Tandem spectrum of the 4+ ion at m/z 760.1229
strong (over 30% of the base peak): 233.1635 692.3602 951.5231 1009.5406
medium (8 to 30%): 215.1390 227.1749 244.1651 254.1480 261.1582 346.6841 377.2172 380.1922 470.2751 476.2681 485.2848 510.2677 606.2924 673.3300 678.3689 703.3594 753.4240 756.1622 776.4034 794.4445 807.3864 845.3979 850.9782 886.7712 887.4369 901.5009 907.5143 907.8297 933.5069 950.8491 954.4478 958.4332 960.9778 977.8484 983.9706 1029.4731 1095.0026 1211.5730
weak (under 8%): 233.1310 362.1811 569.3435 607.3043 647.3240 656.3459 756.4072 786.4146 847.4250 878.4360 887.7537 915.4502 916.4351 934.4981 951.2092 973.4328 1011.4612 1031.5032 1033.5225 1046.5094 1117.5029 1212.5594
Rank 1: EIHPPFKPATGRPEDTFYFDPEFTAK
How sure: fairly high
Also possible: none found
Monoisotopic mass: 3036.4658 Da | Precursor error: -1.1 ppm | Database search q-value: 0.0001 | Taxon: Homo sapiens
Interpreted peaks: 692.3602 y6 | 887.4369 b16(2+) | 380.1922 b3 | 954.4478 y8 | 470.2751 int(PPFK) | 960.9778 b17(2+) | 807.3864 y7 | 886.7712 y23(3+) | 703.3594 b6-18 | 346.6841 y6(2+) | 1095.0026 y19(2+) | 215.1390 a2 | 878.4360 b16-18(2+) | 362.1811 b3-18 | 1033.5225 b18-18(2+) | 1117.5029 y9
Likely co-fragmented peptide: LLEENETEAVTVPTPSPTPVR/3 at m/z 760.40, with 227.1749 b2 | 753.4240 y7 | 951.5231 y9 | 958.4332 b8 | 1029.4731 b9

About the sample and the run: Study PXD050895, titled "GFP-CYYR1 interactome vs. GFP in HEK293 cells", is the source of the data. The sample is from Homo sapiens. GFP-Trap pull-down from transfected HEK293 lysates, on-bead trypsin/LysC digestion, C18 StageTip desalting; nanoLC (50 cm C18, 91 min gradient) on Q Exactive HF-X, data-dependent top-20 HCD, label-free quantification. Recorded for this sample: strain: HEK293; material: cell lysate; extract: GFP-Trap affinity pull-down. The protease used was trypsin. Fragment spectra were generated by HCD and measured on Q Exactive HF-X.